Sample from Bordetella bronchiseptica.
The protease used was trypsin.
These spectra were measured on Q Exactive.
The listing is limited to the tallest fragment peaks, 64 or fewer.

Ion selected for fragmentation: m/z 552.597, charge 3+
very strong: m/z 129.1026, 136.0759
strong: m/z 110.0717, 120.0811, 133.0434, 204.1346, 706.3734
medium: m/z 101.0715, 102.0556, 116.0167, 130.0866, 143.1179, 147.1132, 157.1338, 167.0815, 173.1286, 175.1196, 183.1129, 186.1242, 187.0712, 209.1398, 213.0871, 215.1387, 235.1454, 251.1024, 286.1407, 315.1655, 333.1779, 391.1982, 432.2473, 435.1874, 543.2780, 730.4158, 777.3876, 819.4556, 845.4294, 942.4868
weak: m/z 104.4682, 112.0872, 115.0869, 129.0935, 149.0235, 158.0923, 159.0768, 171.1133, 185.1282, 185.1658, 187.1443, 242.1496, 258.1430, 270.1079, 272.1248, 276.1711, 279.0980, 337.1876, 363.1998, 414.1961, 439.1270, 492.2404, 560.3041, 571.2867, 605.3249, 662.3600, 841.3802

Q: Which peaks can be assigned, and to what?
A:
147.1132,y1 +K
204.1346,y2 +G
333.1779,y3 +E
432.2473,y4 +V
560.3041,y5 +Q
730.4158,y7 +GL
845.4294,y8 +N(deam)
942.4868,y9 +P
276.1711,b2 +FK
391.1982,b3 +D
129.1026,y1-H2O
130.0866,y1-NH3
186.1242,y2-H2O
315.1655,y3-H2O
543.2780,y5-NH3
363.1998,a3
270.1079,internal-PN(deam)G
286.1407,internal-N(deam)GL
414.1961,internal-N(deam)GLQ
439.1270,internal-DYC(cam)
101.0715,imm(Q)
102.0556,imm(E)
120.0811,imm(F)
133.0434,imm(C(cam))
136.0759,imm(Y)

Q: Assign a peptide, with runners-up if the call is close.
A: FKDYC(cam)PN(deam)GLQVEGK
P(correct): 99%
Not ruled out: none close

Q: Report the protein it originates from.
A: Dinuclear metal center protein, YbgI family (L490_4691, A0ABR4RNV6), residues 22 to 35.

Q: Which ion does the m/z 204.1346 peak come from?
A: m/z 204.1346 is identified as y2, representing the last 2 residues (GK), charge 1+.

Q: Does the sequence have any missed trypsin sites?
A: 1, on the C-terminal side of K2.

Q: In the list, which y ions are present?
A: y1, y2, y3, y4, y5, y7, y8 and y9.